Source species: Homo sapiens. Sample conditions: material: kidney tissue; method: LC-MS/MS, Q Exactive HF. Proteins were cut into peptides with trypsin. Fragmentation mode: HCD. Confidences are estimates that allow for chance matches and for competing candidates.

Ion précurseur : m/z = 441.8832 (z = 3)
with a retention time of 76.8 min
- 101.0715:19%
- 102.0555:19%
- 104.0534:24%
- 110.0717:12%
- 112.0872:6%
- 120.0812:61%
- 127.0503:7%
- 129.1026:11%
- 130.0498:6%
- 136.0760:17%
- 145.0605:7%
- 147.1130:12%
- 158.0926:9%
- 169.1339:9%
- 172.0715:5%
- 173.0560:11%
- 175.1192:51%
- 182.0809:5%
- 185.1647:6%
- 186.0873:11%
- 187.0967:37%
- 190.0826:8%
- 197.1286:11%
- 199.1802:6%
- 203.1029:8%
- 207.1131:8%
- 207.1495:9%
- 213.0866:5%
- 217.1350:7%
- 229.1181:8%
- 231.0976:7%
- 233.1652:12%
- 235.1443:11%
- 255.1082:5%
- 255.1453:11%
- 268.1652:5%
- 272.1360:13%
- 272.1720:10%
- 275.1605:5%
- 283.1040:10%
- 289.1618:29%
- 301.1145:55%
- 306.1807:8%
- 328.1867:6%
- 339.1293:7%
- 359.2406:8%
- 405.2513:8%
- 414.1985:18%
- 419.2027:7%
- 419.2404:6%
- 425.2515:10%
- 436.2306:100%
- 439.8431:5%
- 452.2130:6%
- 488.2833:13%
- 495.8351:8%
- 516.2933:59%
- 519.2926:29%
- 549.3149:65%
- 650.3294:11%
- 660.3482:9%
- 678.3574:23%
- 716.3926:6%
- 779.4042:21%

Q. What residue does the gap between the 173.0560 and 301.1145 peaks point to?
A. The gap is 128.0585, which matches glutamine (Q), residue mass 128.0586.

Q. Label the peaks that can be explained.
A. 175.1192 = y1+ +R; 289.1618 = y2+ +N; 436.2306 = y3+ +F; 549.3149 = y4+ +L; 275.1605 = y4++; 678.3574 = y5+ +E; 779.4042 = y6+ +T; 173.0560 = b2+ +DG; 301.1145 = b3+ +Q; 414.1985 = b4+ +L; 158.0926 = y1-NH3+; 272.1360 = y2-NH3+; 419.2027 = y3-NH3+; 660.3482 = y5-H2O+; 283.1040 = b3-H2O+; 145.0605 = a2+; 186.0873 = internal GQ; 203.1029 = internal TE-CO; 213.0866 = internal TE-H2O; 231.0976 = internal TE; 101.0715 = imm Q; 102.0555 = imm E; 104.0534 = imm M; 112.0872 = imm R-NH3; 120.0812 = imm F

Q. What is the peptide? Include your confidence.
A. DGQLMTELFNR
Estimated probability: 99%

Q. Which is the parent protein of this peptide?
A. Threonine synthase-like 1 (THNSL1, Q8IYQ7), residues 583 to 593.

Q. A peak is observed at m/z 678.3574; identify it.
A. m/z 678.3574 is identified as y5+, representing the last 5 residues (ELFNR), charge 1+.

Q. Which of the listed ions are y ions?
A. y1, y2, y3, y4, y5 and y6.

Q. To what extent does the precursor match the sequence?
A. Using the theoretical m/z of 441.8836, one obtains an error of -0.8 ppm.